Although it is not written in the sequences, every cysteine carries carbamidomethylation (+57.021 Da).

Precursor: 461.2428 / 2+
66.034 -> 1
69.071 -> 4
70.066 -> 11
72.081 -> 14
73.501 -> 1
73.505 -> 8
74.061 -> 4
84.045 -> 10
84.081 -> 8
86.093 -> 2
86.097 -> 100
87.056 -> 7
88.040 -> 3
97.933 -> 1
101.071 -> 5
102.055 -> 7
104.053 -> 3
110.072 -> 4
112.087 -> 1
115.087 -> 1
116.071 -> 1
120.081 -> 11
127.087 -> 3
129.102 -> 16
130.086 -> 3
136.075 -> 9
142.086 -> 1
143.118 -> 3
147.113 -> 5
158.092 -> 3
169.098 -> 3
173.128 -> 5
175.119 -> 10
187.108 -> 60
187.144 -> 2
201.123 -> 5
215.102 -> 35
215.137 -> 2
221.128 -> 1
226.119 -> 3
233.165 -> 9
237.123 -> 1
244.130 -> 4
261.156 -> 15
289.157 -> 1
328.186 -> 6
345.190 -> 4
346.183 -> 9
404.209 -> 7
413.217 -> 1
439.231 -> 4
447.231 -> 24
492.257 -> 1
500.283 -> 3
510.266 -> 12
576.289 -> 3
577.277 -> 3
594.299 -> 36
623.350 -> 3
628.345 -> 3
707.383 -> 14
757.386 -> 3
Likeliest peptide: DVIFTGNR
ID confidence: 99%
Modified residues: none; Elemental formula: C40H64N12O13; Calculated monoisotopic mass: 920.4716 Da; Precursor error: -0.6 ppm; Explained intensity: 64%; Cleavages seen: 5 of 7; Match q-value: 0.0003; Neutral mass: 920.471 Da; Order not shown by the fragments: D1-V2, G6-N7
Fragment annotation: 72.081 -> imm V | 74.061 -> imm T | 86.097 -> imm L/I | 87.056 -> imm N | 88.040 -> a1 | 112.087 -> imm R-NH3 | 120.081 -> imm F | 158.092 -> y1-NH3 | 175.119 -> y1 | 187.108 -> a2 | 215.102 -> b2 | 328.186 -> b3 | 345.190 -> y6-H2O++ | 346.183 -> y3 | 447.231 -> y4 | 576.289 -> y5-H2O | 577.277 -> y5-NH3 | 594.299 -> y5 | 707.383 -> y6

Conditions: The sample is from Nematostella vectensis. Digestion enzyme: trypsin. Spectra from Q Exactive, fragmentation method HCD.